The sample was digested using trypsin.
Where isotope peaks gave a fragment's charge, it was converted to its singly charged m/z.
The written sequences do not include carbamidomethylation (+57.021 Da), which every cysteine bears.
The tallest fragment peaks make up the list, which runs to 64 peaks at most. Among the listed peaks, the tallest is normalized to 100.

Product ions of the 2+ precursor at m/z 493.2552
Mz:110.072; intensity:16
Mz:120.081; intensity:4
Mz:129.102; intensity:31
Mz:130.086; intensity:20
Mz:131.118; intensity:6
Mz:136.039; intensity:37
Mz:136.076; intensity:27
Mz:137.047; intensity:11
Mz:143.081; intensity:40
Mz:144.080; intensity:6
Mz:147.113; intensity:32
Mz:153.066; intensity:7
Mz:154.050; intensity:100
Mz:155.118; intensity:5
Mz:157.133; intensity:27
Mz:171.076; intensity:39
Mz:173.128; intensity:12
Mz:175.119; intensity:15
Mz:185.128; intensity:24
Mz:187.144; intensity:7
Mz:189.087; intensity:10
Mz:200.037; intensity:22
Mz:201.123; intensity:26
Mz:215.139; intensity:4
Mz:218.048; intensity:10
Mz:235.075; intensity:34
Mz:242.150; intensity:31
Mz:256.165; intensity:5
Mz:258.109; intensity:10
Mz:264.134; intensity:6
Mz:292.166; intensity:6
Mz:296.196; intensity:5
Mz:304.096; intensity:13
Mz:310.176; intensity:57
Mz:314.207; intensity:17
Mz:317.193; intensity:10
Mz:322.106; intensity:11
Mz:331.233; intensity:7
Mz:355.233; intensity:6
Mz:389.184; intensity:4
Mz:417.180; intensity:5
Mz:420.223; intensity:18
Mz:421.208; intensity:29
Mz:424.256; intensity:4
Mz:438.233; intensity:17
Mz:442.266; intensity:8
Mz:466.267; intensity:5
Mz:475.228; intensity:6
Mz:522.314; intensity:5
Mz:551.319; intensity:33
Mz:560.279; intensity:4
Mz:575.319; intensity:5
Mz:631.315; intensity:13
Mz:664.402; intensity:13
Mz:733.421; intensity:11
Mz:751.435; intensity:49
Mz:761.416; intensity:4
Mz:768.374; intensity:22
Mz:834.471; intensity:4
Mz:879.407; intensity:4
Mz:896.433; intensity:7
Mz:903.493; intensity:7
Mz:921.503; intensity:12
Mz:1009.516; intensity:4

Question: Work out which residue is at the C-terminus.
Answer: K = lysine.

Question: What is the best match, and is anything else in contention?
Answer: SM(+15.99)SLLQYK
Reliability: 99%

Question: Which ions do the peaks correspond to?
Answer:
y1-H2O	129.102
y1-NH3	130.086
Imm-Y	136.076
y1	147.113
b2-CH4SO	171.076
b2	235.075
b3-CH4SO	258.109
y2-H2O	292.166
int(SLL-H2O)	296.196
b3-H2O	304.096
y2	310.176
int(SLL)	314.207
b3	322.106
int(LLQ)	355.233
b4-H2O	417.180
y3-H2O	420.223
y3-NH3	421.208
y3	438.233
int(SLLQ)	442.266
y4	551.319
y5	664.402
y6-H2O	733.421
y6	751.435
y7-CH4SO	834.471

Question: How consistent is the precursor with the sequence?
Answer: The computed m/z is 493.2548; the error is therefore +0.8 ppm.